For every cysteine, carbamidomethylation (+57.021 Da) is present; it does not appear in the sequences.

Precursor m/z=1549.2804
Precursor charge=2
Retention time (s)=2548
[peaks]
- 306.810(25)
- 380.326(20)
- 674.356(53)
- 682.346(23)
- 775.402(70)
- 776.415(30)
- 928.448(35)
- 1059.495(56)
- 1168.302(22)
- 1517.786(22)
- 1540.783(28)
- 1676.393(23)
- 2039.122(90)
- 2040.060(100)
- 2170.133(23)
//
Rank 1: LPENVEM[Oxidation]VMPGDNIAIEVELITPVAMEK (0.60); alternatively another sequence or form (0.40)
Neutral mass: 3096.546 Da
Peak identities: y6 at 674.356; b6 at 682.346; y7 at 775.402; b8 at 928.448; b9 at 1059.495; parent-NH3++ at 1540.783; y19 at 2039.122; y20 at 2170.133

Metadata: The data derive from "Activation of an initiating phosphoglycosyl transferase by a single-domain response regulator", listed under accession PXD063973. The sample was sourced from Myxococcus xanthus DK 1622. Conditions of this sample: strain: DK1622 background; material: cells. Protein digestion was performed with trypsin. Setup: Orbitrap Exploris 480, HCD.